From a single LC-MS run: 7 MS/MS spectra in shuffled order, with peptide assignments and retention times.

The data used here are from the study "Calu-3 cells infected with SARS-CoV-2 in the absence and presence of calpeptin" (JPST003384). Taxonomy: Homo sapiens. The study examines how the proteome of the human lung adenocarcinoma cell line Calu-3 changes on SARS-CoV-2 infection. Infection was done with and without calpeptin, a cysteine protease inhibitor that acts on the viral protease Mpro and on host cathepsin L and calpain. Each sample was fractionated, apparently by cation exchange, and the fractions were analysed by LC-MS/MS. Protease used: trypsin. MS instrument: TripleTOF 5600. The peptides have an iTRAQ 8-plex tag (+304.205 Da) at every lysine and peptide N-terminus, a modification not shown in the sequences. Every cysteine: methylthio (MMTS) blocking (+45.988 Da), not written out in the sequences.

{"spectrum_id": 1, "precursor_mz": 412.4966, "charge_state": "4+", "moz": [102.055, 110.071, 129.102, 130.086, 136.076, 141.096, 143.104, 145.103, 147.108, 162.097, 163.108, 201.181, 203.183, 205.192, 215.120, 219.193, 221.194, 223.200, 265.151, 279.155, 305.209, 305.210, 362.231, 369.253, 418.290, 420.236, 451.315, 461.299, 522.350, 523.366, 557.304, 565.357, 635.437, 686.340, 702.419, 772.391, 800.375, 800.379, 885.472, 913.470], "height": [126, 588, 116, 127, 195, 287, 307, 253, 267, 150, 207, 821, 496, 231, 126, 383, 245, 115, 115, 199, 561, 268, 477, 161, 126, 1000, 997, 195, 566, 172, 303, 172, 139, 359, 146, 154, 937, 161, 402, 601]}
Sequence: DHENIVIAK 99%
Peak identities:
102.06 immonium E
110.07 immonium H
279.16 b2^2
305.21 cleaved tag
420.24 b1
451.32 y1
522.35 y2
557.30 b2
635.44 y3
686.34 b3
772.39 a4
800.38 b4
885.47 a5
913.47 b5
RT (min): 31.2

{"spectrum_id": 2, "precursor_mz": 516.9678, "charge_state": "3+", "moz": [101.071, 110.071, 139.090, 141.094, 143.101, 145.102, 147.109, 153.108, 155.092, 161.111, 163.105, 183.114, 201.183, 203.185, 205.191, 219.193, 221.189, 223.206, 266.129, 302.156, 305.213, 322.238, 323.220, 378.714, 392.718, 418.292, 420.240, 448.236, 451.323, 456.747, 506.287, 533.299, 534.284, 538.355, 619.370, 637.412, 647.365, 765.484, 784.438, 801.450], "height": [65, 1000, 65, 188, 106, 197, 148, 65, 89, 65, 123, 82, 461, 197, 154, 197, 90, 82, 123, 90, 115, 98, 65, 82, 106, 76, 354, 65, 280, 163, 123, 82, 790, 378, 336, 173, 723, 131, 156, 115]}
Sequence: DNLHQVSK 99%
Peak identities:
101.07 immonium Q
110.07 immonium H
305.21 cleaved tag
392.72 b4^2
420.24 b1
448.24 b5-NH3^2
451.32 y1
456.75 b5^2
506.29 b6^2
534.28 b2
538.36 y2
619.37 a3
637.41 y3
647.37 b3
765.48 y4
784.44 b4
RT (min): 25.0

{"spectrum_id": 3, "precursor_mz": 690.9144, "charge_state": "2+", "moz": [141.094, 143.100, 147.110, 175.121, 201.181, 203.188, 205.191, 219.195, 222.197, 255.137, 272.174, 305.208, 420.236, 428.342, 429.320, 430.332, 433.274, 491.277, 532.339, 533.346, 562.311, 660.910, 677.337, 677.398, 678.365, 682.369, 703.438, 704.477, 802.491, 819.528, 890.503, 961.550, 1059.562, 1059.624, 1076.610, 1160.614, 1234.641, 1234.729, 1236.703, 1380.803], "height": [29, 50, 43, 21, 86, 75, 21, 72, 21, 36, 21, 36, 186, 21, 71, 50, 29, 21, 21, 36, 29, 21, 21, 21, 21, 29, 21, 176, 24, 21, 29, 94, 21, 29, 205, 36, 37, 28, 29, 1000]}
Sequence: DAADKPR 90%
Peak identities:
175.12 y1
272.17 y2
420.24 b1
491.28 b2
562.31 b3
677.34 b4
704.48 y3
1380.80 p
RT (min): 20.9

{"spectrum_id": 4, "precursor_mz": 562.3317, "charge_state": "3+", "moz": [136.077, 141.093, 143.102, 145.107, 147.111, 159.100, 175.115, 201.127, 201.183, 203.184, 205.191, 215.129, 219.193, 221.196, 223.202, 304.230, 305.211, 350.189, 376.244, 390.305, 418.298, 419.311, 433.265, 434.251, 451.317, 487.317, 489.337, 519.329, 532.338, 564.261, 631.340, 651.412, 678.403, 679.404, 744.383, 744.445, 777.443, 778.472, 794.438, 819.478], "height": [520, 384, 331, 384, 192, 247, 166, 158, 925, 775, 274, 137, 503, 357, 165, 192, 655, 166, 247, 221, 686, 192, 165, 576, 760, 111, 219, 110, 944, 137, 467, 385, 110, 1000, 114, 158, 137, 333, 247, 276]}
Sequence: INFVIDNNK 99%
Peak identities:
305.21 cleaved tag
390.31 a1
418.30 b1
451.32 y1
532.34 b2
651.41 a3
679.40 b3
778.47 b4
794.44 y4
RT (min): 43.9

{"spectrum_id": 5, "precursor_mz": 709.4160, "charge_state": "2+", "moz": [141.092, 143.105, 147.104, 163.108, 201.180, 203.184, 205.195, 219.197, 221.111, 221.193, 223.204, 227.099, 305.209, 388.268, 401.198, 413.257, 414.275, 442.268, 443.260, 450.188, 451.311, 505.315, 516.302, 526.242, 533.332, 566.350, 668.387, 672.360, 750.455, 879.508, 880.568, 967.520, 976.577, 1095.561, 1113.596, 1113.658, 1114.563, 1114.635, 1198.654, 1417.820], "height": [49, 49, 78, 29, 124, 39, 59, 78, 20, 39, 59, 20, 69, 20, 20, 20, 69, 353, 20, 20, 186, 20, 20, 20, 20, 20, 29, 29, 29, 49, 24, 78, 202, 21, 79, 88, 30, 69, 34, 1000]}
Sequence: HPELADK 95%
Peak identities:
414.28 a1
442.27 b1
451.31 y1
566.35 y2
750.46 y4
879.51 y5
967.52 b6
976.58 y6
1417.82 p
RT (min): 25.6

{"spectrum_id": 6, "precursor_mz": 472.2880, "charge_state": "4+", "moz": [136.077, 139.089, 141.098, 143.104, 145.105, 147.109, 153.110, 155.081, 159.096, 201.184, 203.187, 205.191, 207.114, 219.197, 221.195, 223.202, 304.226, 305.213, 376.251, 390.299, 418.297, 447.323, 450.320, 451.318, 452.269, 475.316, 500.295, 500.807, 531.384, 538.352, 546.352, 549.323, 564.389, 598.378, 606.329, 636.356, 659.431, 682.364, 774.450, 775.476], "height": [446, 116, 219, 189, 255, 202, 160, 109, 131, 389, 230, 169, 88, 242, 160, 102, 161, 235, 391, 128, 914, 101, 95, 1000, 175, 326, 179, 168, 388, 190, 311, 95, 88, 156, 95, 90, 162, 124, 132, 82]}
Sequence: AVAIDLPGLGHSK 99%
Peak identities:
305.21 cleaved tag
376.25 b1
447.32 a2
451.32 y1
475.32 b2
500.30 y7^2
538.35 y2
546.35 b3
659.43 b4
RT (min): 42.3

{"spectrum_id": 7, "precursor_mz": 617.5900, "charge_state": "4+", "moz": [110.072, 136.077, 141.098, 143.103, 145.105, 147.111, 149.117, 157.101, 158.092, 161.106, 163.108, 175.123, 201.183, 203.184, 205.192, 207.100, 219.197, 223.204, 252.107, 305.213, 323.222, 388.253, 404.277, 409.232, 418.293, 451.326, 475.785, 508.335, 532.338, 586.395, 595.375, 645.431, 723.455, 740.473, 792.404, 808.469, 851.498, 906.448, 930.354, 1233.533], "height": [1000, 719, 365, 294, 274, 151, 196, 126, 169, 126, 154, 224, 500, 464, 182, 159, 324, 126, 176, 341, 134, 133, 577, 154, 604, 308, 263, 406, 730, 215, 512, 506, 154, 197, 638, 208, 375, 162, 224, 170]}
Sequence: IPAHQVLYSTSGENASGK 99%
Peak identities:
110.07 immonium H
136.08 immonium Y
305.21 cleaved tag
418.29 b1
451.33 y1
475.79 b6^2
508.34 y2
532.34 b7^2
586.40 b3
595.38 y3
723.46 b4
851.50 b5
RT (min): 34.7